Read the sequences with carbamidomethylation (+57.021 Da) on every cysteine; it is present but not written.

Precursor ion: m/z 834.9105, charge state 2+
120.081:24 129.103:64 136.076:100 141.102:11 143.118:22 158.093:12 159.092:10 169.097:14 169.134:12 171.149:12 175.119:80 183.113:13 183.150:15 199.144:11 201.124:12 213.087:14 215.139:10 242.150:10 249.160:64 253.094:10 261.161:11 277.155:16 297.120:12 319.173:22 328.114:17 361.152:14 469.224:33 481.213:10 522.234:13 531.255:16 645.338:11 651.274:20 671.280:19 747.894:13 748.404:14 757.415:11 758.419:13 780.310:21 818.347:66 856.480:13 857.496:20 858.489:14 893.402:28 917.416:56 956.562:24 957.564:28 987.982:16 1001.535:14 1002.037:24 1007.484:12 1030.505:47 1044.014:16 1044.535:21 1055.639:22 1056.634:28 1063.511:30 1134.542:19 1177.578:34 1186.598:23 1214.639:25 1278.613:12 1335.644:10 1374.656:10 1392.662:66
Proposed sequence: IYGGTFLVFSDYMR [99%]
PTMs: none
Chemical formula: C79H113N17O21S
Calculated monoisotopic mass: 1667.8018 Da
Mass error: +2.8 ppm
Intensity explained: 44%
Protein: Transketolase (tkt, A0ABY6I696)
Protein positions: 453-466
Residues whose order the peaks leave open: I1-Y2, S10-D11, Y12-M13
Peak assignments:
| m/z | ion |
|---|---|
| 136.076 | imm. Y |
| 175.119 | y(1) |
| 818.347 | y(6) |
| 1392.662 | y(12) |
| 249.160 | a(2) |
| 917.416 | y(7) |
| 1030.505 | y(8) |
| 1177.578 | y(9) |
| 469.224 | y(3) |
| 120.081 | imm. F |
| 671.280 | y(5) |
| 277.155 | b(2) |
| 158.093 | y(1)-17 |
| 1278.613 | y(10) |
| 261.161 | internal FL |
| 1335.644 | y(11) |
| 1374.656 | y(12)-18 |

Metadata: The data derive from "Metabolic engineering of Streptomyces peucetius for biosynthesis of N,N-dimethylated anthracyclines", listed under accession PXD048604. This one is from Streptomyces peucetius subsp. caesius. The enzyme used for digestion was trypsin. Fragmentation by HCD; spectra measured on Q Exactive HF.